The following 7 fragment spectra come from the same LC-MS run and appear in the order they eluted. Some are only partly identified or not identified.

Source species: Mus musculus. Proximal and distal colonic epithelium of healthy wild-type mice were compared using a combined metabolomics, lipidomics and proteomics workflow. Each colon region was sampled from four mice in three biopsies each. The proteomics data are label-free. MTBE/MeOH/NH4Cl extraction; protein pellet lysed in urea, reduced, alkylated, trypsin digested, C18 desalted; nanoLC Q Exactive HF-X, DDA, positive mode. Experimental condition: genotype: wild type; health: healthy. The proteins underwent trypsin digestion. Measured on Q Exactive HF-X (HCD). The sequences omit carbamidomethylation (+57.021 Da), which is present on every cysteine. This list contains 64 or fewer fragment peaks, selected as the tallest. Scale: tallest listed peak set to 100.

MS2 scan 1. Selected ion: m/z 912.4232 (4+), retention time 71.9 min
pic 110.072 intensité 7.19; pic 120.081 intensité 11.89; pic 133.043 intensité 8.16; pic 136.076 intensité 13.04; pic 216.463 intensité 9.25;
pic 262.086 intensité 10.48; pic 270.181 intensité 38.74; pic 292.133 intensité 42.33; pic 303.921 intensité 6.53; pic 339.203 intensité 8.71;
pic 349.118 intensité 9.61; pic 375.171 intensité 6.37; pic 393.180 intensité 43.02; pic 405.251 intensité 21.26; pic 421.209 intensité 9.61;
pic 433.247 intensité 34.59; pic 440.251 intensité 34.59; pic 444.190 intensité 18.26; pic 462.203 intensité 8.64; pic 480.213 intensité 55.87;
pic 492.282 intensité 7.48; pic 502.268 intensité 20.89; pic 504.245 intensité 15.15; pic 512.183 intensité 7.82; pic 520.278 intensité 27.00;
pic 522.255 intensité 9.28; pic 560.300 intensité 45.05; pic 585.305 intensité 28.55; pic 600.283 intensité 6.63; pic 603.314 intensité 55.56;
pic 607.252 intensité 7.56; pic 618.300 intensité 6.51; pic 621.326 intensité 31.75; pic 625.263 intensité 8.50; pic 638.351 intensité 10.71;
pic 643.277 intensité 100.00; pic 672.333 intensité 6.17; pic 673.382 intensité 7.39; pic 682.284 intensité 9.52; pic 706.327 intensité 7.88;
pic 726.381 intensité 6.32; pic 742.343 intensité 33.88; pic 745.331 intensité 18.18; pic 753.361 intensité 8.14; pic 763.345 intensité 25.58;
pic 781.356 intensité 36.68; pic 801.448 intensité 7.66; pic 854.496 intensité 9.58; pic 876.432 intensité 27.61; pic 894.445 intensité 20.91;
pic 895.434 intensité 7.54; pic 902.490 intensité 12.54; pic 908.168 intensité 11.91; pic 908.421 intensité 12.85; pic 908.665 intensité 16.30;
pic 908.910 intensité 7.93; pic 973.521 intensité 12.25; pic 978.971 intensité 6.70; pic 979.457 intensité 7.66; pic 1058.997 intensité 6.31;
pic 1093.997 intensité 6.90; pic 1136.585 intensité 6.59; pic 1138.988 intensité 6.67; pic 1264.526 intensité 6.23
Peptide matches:
1. RYNPPIIHQGFQDTSSDCCFSYATQIPCKR 90%
Identified fragments: {"y4": 560.30, "y5": 673.38, "y6": 801.45, "y7": 902.49, "y8": 973.52, "y9": 1136.59, "y21++": 1264.53, "b7": 854.50, "b12++": 726.38, "b17++": 978.97, "b18++": 1059.00, "b18+++": 706.33, "b19++": 1138.99, "y10-H2O++": 603.31, "precursor-NH3++++": 908.17, "internal-QIP": 339.20, "internal-TQIP": 440.25, "H immonium": 110.07, "F immonium": 120.08, "C(cam) immonium": 133.04, "Y immonium": 136.08, "precursor-NH3++++ M+1": 908.42, "precursor-NH3++++ M+2": 908.67, "precursor-NH3++++ M+3": 908.91}

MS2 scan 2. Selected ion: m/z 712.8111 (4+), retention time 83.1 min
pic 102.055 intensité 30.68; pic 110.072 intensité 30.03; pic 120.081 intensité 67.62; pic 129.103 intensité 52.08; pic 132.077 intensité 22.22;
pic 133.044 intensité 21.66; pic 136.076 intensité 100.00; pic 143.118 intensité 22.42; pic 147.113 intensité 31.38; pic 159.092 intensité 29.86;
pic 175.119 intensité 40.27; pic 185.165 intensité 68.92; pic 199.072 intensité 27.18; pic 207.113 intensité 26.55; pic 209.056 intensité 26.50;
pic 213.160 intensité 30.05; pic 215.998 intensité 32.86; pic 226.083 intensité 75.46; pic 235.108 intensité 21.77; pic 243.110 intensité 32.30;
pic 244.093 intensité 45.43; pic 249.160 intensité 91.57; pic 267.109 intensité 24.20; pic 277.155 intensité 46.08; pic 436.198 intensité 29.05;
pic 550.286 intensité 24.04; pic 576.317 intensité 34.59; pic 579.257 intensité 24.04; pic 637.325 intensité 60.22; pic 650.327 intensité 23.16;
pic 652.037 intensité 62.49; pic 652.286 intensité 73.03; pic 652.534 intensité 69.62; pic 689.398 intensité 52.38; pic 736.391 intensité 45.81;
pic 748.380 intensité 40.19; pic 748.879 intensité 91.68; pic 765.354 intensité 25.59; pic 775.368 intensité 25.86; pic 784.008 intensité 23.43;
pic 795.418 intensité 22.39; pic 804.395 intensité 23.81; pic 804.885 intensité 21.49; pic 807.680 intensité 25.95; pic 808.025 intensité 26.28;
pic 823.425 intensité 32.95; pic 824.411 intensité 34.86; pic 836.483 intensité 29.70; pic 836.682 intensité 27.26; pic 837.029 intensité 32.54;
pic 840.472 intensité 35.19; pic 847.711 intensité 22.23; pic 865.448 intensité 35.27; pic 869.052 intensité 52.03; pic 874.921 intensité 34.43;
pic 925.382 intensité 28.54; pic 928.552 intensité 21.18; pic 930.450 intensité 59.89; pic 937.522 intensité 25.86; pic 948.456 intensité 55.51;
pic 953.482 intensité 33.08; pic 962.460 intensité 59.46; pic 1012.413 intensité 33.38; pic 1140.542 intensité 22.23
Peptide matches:
1. ENPSANYTTMMKEEM(+15.99)DHSVSPFMR 40%
2. ENPSANYTTMM(+15.99)KEEMDHSVSPFMR 25%
3. ENPSANYTTM(+15.99)MKEEMDHSVSPFMR 25%
The doubt is over which residue is modified.
Identified fragments for the leading candidate: {"y1": 175.12, "y4": 550.29, "y5": 637.33, "y6": 736.39, "y7": 823.43, "y19+++": 784.01, "y20+++": 807.68, "y21+++": 836.68, "y22+++": 869.05, "y22++++": 652.04, "b2": 244.09, "y3-NH3": 436.20, "b2-H2O": 226.08, "a1": 102.06, "H immonium": 110.07, "F immonium": 120.08, "Y immonium": 136.08, "y22++++ M+1": 652.29, "y22++++ M+2": 652.53}

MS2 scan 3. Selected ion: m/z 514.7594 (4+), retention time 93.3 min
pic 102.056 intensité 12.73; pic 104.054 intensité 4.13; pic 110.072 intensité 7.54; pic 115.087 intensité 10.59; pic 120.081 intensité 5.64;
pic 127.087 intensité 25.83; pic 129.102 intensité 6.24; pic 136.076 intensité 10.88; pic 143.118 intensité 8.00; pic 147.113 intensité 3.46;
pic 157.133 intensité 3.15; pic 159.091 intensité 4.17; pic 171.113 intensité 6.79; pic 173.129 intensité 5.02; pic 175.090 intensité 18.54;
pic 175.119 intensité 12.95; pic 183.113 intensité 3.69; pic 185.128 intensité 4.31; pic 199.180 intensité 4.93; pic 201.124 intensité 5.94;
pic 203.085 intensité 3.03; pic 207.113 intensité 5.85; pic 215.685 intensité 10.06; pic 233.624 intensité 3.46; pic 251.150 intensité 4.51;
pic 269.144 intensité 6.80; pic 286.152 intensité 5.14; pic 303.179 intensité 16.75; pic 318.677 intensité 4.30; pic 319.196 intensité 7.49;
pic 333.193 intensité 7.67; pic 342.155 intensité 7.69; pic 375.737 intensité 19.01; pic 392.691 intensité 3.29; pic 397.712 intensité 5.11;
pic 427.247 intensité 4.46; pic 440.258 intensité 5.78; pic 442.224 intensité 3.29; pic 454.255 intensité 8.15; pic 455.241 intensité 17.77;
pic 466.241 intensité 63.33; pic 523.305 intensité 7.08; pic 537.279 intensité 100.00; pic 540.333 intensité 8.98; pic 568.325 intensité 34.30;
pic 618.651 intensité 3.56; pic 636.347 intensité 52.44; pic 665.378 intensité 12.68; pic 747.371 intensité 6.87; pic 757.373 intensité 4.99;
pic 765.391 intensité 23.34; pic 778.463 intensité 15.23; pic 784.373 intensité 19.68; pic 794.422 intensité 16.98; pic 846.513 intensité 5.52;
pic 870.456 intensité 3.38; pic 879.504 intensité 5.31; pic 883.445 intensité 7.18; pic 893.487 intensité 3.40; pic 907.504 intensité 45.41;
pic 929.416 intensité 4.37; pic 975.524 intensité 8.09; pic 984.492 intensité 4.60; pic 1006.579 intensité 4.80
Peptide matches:
1. AMDDGVKELLTVGQEHWK 90%
Identified fragments: {"y1": 147.11, "y2": 333.19, "y6": 784.37, "y6++": 392.69, "y7": 883.45, "y7++": 442.22, "y8": 984.49, "y16+++": 618.65, "b2": 203.09, "y1-H2O": 129.10, "a2": 175.09, "E immonium": 102.06, "M immonium": 104.05, "H immonium": 110.07, "W immonium": 159.09}
Further peaks fit a co-eluting peptide: LGFHLPLEVAYQR (3+, m/z 514.95): b2 171.11, y1 175.12, y2 303.18, b4 455.24, y3 466.24, y4 537.28, b5 568.33, y5 636.35, b6 665.38, y6 765.39, b7 778.46, b8 907.50, y8 975.52, b9 1006.58

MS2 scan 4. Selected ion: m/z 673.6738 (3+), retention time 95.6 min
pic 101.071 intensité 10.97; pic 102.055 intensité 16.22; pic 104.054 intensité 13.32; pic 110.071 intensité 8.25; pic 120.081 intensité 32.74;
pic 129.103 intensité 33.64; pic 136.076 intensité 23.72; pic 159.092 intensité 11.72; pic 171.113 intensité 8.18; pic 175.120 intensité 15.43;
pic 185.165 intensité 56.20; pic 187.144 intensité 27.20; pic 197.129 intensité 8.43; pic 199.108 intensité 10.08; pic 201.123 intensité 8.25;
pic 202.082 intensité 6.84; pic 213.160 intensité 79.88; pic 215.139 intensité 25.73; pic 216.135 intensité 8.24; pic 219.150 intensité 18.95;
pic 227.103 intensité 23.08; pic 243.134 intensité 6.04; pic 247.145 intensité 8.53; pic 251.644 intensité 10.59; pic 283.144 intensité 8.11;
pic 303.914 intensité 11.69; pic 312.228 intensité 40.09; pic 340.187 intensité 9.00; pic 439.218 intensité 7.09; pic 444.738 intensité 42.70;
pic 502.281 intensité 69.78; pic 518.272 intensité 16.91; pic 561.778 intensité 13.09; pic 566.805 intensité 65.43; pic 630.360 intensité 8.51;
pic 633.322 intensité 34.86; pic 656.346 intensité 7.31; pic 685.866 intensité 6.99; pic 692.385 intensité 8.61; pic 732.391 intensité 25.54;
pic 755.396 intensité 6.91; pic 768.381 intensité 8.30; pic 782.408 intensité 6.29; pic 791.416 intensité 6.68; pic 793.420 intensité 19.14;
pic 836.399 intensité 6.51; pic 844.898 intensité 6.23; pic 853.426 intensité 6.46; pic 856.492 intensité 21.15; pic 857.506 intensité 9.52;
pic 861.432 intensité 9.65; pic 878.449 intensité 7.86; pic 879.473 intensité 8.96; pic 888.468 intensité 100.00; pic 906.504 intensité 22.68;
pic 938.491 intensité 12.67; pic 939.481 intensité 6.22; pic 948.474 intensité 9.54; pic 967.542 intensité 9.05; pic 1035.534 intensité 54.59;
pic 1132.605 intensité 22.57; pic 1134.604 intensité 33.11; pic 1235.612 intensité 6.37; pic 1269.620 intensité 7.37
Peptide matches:
1. ELGFTHVSLSSEVMPMVR 90%
Identified fragments: {"y1": 175.12, "y4": 502.28, "y4++": 251.64, "y5": 633.32, "y6": 732.39, "y7": 861.43, "y8": 948.47, "y11": 1235.61, "b2": 243.13, "b8-H2O": 853.43, "b12-H2O": 1269.62, "a1": 102.06, "a2": 215.14, "M immonium": 104.05, "H immonium": 110.07, "F immonium": 120.08}
Further peaks fit a co-eluting peptide: TLPELYELVNR (2+, m/z 673.87): y5 630.36, y6 793.42, y7 906.50, y9 1132.61

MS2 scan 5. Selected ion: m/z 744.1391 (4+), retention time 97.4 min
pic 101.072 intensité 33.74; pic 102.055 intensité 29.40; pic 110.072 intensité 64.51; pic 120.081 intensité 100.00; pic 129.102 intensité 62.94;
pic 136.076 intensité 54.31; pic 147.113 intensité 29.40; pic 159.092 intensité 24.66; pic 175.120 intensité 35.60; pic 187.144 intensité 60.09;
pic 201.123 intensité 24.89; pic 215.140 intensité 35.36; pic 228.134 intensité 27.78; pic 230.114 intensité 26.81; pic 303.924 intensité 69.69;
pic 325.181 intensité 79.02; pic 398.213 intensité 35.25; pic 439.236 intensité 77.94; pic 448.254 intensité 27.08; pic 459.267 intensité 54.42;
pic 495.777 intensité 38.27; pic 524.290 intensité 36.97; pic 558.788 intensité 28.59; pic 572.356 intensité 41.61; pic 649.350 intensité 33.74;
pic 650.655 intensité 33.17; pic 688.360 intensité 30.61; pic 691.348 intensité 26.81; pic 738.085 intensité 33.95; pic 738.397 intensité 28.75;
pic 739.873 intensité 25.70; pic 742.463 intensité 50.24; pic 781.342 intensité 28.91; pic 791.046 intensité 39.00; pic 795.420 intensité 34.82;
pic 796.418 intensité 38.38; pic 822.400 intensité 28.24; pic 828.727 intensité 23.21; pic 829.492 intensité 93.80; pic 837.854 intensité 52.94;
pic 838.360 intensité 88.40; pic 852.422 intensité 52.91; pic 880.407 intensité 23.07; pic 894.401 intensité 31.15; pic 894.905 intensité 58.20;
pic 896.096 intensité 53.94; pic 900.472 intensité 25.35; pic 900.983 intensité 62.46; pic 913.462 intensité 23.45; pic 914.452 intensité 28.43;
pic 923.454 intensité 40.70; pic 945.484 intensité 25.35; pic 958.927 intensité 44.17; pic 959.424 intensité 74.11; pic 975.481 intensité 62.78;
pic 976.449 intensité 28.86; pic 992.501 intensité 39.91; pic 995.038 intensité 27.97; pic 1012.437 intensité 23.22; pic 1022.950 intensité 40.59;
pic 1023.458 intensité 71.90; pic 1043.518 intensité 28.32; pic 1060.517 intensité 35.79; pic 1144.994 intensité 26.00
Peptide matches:
1. RAVNAHVELGYSTLVGVFHTEYGALNR 90%
Identified fragments: {"y1": 175.12, "y7": 822.40, "y8": 923.45, "y9": 1060.52, "y18++": 992.50, "b6": 649.35, "b6++": 325.18, "b8++": 439.24, "b9++": 495.78, "b10++": 524.29, "b13-NH3++": 691.35, "precursor-NH3++++": 739.87, "E immonium": 102.06, "H immonium": 110.07, "F immonium": 120.08, "Y immonium": 136.08}

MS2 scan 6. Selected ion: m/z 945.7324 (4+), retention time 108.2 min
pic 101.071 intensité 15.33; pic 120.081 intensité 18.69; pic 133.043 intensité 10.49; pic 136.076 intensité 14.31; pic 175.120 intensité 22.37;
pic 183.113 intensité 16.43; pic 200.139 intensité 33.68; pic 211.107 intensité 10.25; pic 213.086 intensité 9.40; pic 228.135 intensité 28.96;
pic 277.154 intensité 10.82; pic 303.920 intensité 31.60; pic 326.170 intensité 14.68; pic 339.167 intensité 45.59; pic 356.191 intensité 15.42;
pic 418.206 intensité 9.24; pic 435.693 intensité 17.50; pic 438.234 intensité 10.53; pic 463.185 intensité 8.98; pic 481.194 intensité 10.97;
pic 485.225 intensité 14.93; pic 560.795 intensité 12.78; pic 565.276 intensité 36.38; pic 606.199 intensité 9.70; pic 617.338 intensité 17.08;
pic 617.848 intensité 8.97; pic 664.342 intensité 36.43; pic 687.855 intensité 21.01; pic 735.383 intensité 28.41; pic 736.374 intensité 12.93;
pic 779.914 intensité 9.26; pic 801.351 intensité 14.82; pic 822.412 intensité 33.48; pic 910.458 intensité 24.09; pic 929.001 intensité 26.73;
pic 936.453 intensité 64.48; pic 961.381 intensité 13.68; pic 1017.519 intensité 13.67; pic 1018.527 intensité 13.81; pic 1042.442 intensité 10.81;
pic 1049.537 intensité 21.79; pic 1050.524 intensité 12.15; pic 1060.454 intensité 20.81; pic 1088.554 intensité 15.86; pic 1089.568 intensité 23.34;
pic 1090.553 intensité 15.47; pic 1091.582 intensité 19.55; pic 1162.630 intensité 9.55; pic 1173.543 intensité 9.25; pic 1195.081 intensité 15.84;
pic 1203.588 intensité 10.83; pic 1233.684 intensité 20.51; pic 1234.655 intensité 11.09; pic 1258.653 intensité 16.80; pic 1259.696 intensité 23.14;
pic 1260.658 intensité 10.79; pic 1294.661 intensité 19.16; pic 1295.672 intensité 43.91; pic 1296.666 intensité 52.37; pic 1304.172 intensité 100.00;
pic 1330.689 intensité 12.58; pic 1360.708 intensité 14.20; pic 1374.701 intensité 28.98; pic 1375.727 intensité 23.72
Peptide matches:
1. QVQVDCACVLPAQEPHLHPLLPDLLNSAVFQDR 99%
Identified fragments: {"y1": 175.12, "y3": 418.21, "y4": 565.28, "y5": 664.34, "y6": 735.38, "y7": 822.41, "y8": 936.45, "y9": 1049.54, "y10": 1162.63, "y12": 1374.70, "y12++": 687.86, "y19++": 1091.58, "y23++": 1304.17, "y24++": 1360.71, "y27+++": 1017.52, "b2": 228.14, "b3": 356.19, "b7": 801.35, "b8": 961.38, "b9": 1060.45, "b10": 1173.54, "b21++": 1203.59, "y23-NH3++": 1295.67, "b2-NH3": 211.11, "b3-NH3": 339.17, "b4-NH3": 438.23, "b9-H2O": 1042.44, "b21-NH3++": 1195.08, "a1": 101.07, "a2": 200.14, "internal-PD": 213.09, "internal-LPD": 326.17, "F immonium": 120.08, "C(cam) immonium": 133.04}

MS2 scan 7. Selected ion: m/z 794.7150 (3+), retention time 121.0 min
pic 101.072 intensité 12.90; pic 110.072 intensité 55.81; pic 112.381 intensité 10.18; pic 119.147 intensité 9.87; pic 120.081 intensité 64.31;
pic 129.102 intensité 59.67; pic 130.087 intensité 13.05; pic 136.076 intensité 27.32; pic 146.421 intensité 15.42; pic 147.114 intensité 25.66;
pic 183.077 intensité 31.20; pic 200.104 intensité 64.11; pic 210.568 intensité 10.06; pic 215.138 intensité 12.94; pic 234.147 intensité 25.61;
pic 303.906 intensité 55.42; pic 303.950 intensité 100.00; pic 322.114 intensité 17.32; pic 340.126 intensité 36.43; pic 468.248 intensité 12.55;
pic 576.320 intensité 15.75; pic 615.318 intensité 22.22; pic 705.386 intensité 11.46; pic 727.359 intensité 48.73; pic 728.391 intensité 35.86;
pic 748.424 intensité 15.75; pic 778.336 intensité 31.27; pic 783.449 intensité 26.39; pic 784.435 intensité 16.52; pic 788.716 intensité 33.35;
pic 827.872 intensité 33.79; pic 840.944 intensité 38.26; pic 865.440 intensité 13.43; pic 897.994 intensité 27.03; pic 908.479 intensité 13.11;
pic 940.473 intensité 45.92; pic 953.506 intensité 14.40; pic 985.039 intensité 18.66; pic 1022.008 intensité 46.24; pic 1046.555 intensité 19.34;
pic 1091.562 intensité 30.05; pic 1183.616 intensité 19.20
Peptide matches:
1. SDHYFMDRDFLQVIFSFSK 90%
Identified fragments: {"y1": 147.11, "y2": 234.15, "y4": 468.25, "y5": 615.32, "y6": 728.39, "y15++": 940.47, "y16++": 1022.01, "y17+++": 727.36, "b3": 340.13, "b12++": 778.34, "b13++": 827.87, "y1-H2O": 129.10, "y1-NH3": 130.09, "b3-H2O": 322.11, "precursor-H2O+++": 788.72, "Q immonium": 101.07, "H immonium": 110.07, "F immonium": 120.08, "Y immonium": 136.08}